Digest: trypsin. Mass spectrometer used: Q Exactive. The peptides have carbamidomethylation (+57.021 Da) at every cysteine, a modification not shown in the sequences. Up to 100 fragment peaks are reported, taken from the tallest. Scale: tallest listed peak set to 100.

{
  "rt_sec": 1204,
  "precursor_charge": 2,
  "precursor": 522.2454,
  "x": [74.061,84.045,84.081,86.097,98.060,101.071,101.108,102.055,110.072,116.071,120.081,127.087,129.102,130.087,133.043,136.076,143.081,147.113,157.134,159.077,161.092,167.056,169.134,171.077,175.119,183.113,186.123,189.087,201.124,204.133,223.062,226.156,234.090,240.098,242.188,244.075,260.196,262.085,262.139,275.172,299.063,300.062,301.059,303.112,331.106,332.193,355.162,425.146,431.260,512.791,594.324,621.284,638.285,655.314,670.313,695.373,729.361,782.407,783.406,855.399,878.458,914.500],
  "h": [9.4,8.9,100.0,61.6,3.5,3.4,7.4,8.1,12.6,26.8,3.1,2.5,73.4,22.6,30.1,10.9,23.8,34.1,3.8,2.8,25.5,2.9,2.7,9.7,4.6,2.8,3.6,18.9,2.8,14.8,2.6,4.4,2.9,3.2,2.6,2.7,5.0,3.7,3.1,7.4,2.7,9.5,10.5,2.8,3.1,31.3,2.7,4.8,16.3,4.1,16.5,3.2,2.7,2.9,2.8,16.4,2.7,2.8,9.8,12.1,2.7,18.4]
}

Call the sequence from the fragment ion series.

The neutral mass of the precursor (m/z 522.2454, 2+) is 1042.476 Da.

The y series goes from the C-terminus, and its starting value is water plus a proton (19.018):
y1 147.113: +128.095 = K
y2 204.133: +57.020 = G
y3 275.172: +71.039 = A
y4 332.193: +57.021 = G
y5 431.260: +99.067 = V
y6 594.324: +163.064 = Y
y7 695.373: +101.049 = T
y8 855.399: +160.026 = C(+57.02)
Between the last y ion and the whole peptide (MH+): 188.08 = tentatively S + T, order unknown

Putting the steps together: [gap 188.08]CTYVGAGK. This is not a full sequence.

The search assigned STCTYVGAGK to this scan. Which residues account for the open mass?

188.08 Da is ST, whose residues add up to 188.080.
Total: 1042.475 Da calculated, 1042.476 Da from the precursor.

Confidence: 0.99
Fragment assignments: 84.081 (imm. K-NH3) | 129.102 (y1-H2O) | 147.113 (y1) | 332.193 (y4) | 133.043 (imm. C(cam)) | 161.092 (a2) | 130.087 (y1-NH3) | 189.087 (b2) | 594.324 (y6) | 695.373 (y7) | 431.260 (y5) | 204.133 (y2) | 855.399 (y8) | 136.076 (imm. Y) | 171.077 (b2-H2O) | 74.061 (imm. T) | 275.172 (y3) | 101.108 (imm. K) | 425.146 (int. CTY) | 186.123 (y2-H2O) | 331.106 (b3-H2O)